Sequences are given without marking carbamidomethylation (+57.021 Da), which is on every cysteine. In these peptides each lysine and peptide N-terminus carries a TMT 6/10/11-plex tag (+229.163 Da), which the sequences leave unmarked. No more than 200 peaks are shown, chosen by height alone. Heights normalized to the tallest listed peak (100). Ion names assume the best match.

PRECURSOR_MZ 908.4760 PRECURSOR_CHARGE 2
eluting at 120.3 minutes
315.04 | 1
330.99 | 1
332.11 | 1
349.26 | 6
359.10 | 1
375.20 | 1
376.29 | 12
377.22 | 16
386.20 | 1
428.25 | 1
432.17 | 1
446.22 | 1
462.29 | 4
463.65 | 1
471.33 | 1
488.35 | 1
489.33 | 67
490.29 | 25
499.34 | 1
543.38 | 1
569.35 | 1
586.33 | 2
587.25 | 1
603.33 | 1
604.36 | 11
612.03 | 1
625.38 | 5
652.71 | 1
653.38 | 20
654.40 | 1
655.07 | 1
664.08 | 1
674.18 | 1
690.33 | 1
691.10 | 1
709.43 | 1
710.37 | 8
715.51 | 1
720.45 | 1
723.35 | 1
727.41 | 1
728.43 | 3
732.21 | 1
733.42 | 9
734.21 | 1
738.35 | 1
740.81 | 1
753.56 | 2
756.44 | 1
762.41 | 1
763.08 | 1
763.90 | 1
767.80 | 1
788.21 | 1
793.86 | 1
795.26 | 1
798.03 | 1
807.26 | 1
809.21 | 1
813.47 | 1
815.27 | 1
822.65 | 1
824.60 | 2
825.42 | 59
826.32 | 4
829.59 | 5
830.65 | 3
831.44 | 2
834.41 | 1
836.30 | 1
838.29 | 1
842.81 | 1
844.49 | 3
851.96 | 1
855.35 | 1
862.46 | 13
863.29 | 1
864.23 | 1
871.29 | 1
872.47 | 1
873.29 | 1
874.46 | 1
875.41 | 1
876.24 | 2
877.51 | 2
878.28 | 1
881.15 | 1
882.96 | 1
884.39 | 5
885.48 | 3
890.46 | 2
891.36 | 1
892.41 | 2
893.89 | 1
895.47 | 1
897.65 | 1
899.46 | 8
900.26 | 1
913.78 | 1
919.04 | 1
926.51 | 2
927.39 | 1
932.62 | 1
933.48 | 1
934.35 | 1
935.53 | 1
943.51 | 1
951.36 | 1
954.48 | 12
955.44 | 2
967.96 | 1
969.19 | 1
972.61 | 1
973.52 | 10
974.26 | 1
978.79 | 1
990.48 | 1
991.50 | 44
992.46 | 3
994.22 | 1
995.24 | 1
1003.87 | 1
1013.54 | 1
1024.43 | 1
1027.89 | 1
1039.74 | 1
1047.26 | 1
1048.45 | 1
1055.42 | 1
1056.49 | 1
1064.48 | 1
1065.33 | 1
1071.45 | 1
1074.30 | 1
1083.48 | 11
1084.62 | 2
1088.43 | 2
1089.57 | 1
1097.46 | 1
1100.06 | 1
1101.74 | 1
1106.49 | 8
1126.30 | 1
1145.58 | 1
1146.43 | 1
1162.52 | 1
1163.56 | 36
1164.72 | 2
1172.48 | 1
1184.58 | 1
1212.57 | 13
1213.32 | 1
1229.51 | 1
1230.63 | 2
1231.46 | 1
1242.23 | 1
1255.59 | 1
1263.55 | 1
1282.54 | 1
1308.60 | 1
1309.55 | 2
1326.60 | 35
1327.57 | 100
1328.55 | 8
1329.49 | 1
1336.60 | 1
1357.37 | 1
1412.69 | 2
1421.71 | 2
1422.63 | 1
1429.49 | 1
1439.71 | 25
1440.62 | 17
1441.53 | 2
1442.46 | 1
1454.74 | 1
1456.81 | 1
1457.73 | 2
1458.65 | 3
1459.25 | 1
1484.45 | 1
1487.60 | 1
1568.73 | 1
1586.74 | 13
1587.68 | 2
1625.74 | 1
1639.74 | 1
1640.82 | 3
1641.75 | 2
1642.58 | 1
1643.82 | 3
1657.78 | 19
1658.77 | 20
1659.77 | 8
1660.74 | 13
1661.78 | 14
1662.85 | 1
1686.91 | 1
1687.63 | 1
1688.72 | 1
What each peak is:
mz,ion
376.29,y1
489.33,y2
604.36,y3
733.42,y4
862.46,y5
991.50,y6
1106.49,y7
1163.56,y8
1326.60,y9
1439.71,y10
377.22,b1
490.29,b2
653.38,b3
710.37,b4
825.42,b5
954.48,b6
1083.48,b7
1212.57,b8
1327.57,b9
844.49,y5-H2O
973.52,y6-H2O
1088.43,y7-H2O
349.26,a1
462.29,a2
625.38,a3
926.51,a6
899.46,precursor-H2O²⁺
654.40,b3 iso1
826.32,b5 iso1
863.29,y5 iso1
955.44,b6 iso1
992.46,y6 iso1
1084.62,b7 iso1
1089.57,y7-H2O iso1
1164.72,y8 iso1
1328.55,b9 iso1
Shortlist:
1. FLYGDEEEDLK 99%
PTMs: only the fixed ones; Theoretical neutral mass: 1814.9344 Da; Bond coverage: 10 of 10; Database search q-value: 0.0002; Protein match: Zinc finger protein 318 (ZNF318, Q5VUA4); Neutral mass: 1814.937 Da; Stretches of unproven order: none

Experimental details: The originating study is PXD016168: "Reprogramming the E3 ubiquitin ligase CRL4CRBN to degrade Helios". The sample analysed here came from Homo sapiens. Experimental condition: run type: fraction series; strain: Jurkat; material: cells; health: T-cell acute lymphoblastic leukemia cell line; time: 4 hours; tmt channels: vehicle (DMSO) x3, ALV1 1 µM, ALV2 1 µM; fraction: 1. Peptides were produced with trypsin as the protease. For these measurements the instrument was Orbitrap Fusion Lumos and fragmentation was done by CID. Low-resolution MS/MS; allow 0.5 m/z on fragment masses.